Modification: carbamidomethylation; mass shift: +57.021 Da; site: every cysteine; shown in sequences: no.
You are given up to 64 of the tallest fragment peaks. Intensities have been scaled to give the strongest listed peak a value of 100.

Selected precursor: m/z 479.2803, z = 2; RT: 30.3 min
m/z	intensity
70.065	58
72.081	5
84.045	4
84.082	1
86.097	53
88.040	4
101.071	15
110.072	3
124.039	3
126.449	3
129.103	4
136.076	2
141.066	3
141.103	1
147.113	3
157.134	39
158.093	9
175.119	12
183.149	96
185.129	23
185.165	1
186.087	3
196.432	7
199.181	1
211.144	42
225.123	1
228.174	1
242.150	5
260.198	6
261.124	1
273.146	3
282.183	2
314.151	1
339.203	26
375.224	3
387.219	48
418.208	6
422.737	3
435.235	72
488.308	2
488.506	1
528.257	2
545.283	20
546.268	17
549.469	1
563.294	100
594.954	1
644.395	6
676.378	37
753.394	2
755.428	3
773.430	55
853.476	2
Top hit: LAPIQPYR
Probability: 0.99
Modified residues: none
Monoisotopic mass: 956.5444 Da
Precursor mass error: +1.8 ppm
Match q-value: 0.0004
Protein: DUF1749-domain-containing protein (SMACR_12611, A0A8S8ZPE4)
Species: Sordaria macrospora
Observed mass: 956.546 Da
Stretches of unproven order: P6-Y7
Marked peaks: 563.29 -> y4, 183.15 -> int PI-CO, 435.24 -> y3, 70.07 -> imm. P, 773.43 -> y6, 86.10 -> imm. L/I, 387.22 -> y6^2+, 211.14 -> int PI, 157.13 -> a2, 676.38 -> y5, 339.20 -> int PIQ, 185.13 -> b2, 545.28 -> y4-H2O, 546.27 -> y4-NH3, 101.07 -> imm. Q, 175.12 -> y1, 158.09 -> y1-NH3, 418.21 -> y3-NH3, 242.15 -> int IQ, 84.05 -> imm. Q-NH3, 422.74 -> y7^2+, 136.08 -> imm. Y, 282.18 -> b3, 261.12 -> int PY

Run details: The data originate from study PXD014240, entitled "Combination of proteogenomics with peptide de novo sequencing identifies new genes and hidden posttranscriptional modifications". The sample was sourced from Sordaria macrospora. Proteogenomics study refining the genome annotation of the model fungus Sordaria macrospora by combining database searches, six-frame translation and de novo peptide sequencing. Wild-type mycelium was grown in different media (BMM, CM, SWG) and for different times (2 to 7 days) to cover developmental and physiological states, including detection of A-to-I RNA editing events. Recorded for this sample: strain: R19027 (wild type); genotype: wild type; genome: PRJNA391581; material: mycelium; time: 7 days; medium: BMM liquid medium; method: trypsin digestion, pH 8. Proteolytic enzyme: trypsin.